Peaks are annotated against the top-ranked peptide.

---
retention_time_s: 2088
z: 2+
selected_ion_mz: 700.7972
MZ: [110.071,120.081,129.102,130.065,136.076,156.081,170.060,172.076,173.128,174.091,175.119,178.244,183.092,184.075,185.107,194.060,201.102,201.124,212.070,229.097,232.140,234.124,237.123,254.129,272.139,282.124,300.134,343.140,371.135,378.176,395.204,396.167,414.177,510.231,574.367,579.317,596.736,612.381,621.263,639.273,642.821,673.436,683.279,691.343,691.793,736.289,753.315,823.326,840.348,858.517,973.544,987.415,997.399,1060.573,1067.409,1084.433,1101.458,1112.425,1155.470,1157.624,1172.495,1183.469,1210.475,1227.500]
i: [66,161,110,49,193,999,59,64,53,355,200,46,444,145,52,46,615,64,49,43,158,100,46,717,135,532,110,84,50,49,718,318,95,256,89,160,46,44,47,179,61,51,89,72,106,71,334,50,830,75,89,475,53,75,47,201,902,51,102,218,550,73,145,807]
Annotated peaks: y1+ = 175.119, y2+ = 232.140, y3+ = 395.204, y4+ = 510.231, y5+ = 639.273, y6+ = 753.315, y7+ = 840.348, y8+ = 987.415, y9+ = 1101.458, y10+ = 1172.495, b1+ = 229.097, b2+ = 300.134, b3+ = 414.177, y3-NH3+ = 378.176, y5-H2O+ = 621.263, y6-NH3+ = 736.289, y7-NH3+ = 823.326, y9-NH3+ = 1084.433, y10-NH3+ = 1155.470, b2-H2O+ = 282.124, b3-H2O+ = 396.167, a1+ = 201.102, a2+ = 272.139, p-H2O++ = 691.793, imm(F) = 120.081, imm(Y) = 136.076
Interpretation: (+42.01)-WANFSNEDYGR
Reliability: very likely
Also possible: none
Molecular formula: C62H81N17O21
Bonds covered: 10 of 10
Neutral mass: 1399.580 Da
Order not fixed by the main ion series: none

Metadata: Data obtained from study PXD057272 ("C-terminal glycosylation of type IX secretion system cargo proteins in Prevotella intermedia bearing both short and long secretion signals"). Species: Prevotella intermedia ATCC 25611 = DSM 20706. Experimental condition: strain: ATCC 25611; medium: brain-heart infusion and tryptic soy broth with hemin, vitamin K and cysteine; time: 24 h growth. The digestion used trypsin. Instrument for these spectra: Orbitrap Fusion Lumos.